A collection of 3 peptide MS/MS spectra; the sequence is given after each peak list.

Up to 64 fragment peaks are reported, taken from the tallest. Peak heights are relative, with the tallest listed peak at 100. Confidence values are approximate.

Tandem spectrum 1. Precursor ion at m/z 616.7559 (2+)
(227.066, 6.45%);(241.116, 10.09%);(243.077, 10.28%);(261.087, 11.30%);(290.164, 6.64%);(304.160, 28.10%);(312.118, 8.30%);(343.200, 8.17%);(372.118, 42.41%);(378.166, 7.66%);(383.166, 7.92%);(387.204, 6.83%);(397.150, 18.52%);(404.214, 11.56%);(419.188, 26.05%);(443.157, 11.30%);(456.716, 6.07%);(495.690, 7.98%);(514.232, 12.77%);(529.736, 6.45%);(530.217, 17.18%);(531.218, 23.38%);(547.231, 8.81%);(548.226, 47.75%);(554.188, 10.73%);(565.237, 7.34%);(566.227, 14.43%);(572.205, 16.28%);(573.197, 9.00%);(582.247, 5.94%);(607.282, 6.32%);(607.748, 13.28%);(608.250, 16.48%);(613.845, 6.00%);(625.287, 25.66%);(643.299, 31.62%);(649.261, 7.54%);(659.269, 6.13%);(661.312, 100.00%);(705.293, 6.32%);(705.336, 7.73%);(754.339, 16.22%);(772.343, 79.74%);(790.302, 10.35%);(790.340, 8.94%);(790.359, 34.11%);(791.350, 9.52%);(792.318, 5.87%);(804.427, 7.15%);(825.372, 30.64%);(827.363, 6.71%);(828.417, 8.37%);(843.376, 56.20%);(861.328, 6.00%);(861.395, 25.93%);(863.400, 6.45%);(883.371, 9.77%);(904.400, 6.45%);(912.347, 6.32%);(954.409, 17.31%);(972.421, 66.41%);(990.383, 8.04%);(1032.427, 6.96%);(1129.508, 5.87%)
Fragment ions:
* 304.160 = y2 +ER
* 419.188 = y3 +D
* 548.226 = y4 +E
* 661.312 = y5 +L
* 772.343 = y6 +E[-18.0106]
* 843.376 = y7 +A
* 972.421 = y8 +E
* 261.087 = b2 +EM
* 572.205 = b5 +EAE[-18.0106]
* 530.217 = y4-H2O
* 643.299 = y5-H2O
* 754.339 = y6-H2O
* 378.166 = y6-NH3^2+
* 825.372 = y7-H2O
* 954.409 = y8-H2O
* 243.077 = b2-H2O
* 372.118 = b3-H2O
* 443.157 = b4-H2O
* 554.188 = b5-H2O
* 607.748 = precursor-H2O^2+
* 608.250 = precursor-NH3^2+
* 312.118 = int(EAE[-18.0106])
Possible identities:
  EMEAE[-18.0106]LEDER - highly likely
Modified residues: dehydration on E5
Measured neutral mass: 1231.497 Da
Residues whose order the peaks leave open: E1-M2, E9-R10

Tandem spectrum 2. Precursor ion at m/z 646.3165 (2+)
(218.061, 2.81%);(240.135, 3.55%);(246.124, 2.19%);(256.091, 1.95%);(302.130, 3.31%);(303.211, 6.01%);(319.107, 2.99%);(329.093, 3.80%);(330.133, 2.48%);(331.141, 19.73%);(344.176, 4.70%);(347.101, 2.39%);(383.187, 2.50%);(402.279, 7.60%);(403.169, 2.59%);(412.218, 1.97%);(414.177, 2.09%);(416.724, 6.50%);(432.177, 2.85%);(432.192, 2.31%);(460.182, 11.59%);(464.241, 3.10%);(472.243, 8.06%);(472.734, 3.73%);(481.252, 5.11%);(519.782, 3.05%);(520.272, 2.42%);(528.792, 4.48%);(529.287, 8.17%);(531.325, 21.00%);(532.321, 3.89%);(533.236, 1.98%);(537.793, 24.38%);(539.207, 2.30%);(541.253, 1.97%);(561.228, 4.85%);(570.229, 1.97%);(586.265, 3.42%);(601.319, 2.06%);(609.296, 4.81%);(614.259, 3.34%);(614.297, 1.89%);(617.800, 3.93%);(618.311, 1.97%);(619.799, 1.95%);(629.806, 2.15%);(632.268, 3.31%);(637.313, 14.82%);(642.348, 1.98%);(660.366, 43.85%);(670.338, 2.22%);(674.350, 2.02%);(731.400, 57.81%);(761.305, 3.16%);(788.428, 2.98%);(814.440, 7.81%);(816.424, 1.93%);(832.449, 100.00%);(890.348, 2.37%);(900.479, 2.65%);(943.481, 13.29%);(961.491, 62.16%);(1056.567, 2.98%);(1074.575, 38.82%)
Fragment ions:
* 303.211 = y2 +KR
* 402.279 = y3 +V
* 531.325 = y4 +E
* 660.366 = y5 +E
* 731.400 = y6 +A
* 832.449 = y7 +T
* 416.724 = y7^2+
* 961.491 = y8 +E
* 481.252 = y8^2+
* 1074.575 = y9 +L
* 537.793 = y9^2+
* 617.800 = y10^2+ +C[+57.0215]
* 218.061 = b2 +GC[+57.0215]
* 331.141 = b3 +L
* 460.182 = b4 +E
* 561.228 = b5 +T
* 632.268 = b6 +A
* 761.305 = b7 +E
* 890.348 = b8 +E
* 642.348 = y5-H2O
* 814.440 = y7-H2O
* 943.481 = y8-H2O
* 472.243 = y8-H2O^2+
* 472.734 = y8-NH3^2+
* 1056.567 = y9-H2O
* 528.792 = y9-H2O^2+
* 529.287 = y9-NH3^2+
* 609.296 = y10-NH3^2+
* 614.259 = b6-H2O
* 432.192 = a4
* 533.236 = a5
* 637.313 = precursor-H2O^2+
Possible identities:
  GC[+57.0215]LETAEEVKR - almost certain
Modified residues: carbamidomethylation on C2
Measured neutral mass: 1290.618 Da
Cleavage: one end was not made by the enzyme
Residues whose order the peaks leave open: K10-R11

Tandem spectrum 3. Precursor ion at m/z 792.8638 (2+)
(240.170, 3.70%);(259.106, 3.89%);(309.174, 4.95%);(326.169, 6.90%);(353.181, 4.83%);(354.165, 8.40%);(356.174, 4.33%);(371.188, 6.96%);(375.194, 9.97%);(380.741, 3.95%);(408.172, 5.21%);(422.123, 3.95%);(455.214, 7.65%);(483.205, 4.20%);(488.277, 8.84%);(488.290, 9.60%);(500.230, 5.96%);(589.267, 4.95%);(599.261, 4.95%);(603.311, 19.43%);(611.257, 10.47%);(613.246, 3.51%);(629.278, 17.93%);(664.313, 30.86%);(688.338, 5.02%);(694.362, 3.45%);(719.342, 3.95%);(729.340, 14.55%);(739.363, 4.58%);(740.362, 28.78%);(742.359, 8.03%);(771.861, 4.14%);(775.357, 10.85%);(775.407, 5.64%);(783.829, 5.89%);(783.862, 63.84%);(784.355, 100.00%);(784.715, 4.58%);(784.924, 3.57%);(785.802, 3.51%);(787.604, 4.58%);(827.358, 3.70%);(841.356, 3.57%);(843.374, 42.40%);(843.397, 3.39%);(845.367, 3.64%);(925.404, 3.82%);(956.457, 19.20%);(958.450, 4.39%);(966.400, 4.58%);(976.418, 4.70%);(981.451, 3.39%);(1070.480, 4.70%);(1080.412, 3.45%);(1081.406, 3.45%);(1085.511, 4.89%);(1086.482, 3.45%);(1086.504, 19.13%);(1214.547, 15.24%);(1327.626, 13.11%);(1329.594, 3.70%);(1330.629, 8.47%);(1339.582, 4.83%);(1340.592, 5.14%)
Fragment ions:
* 375.194 = y3 +EAR
* 488.277 = y4 +L
* 603.311 = y5 +D
* 740.362 = y6 +H
* 843.374 = y7 +C
* 956.457 = y8 +I
* 1085.511 = y9 +E
* 1214.547 = y10 +E
* 1327.626 = y11 +L
* 664.313 = y11^2+
* 371.188 = b3 +QEL
* 500.230 = b4 +E
* 629.278 = b5 +E
* 742.359 = b6 +I
* 845.367 = b7 +C
* 1339.582 = b11
* 599.261 = y10-NH3^2+
* 353.181 = b3-H2O
* 354.165 = b3-NH3
* 483.205 = b4-NH3
* 611.257 = b5-H2O
* 827.358 = b7-H2O
* 1080.412 = b9-NH3
* 783.862 = precursor-H2O^2+
* 784.355 = precursor-NH3^2+
* 1081.406 = b9-NH3 iso1
* 1340.592 = b11 iso1
Possible identities:
  QELEEICHDLEAR - almost certain
Modified residues: none
Measured neutral mass: 1583.713 Da
Residues whose order the peaks leave open: Q1-E2, A12-R13

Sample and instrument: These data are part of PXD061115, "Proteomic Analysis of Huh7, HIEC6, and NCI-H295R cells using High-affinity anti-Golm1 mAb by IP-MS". The sample is from Homo sapiens. Sample details: strain: NCI-H295R; treatment: control IgG pull-down; extract: immunoprecipitation. Cleavage enzyme: trypsin. Note that the instrument was Bruker Daltonics timsTOF series.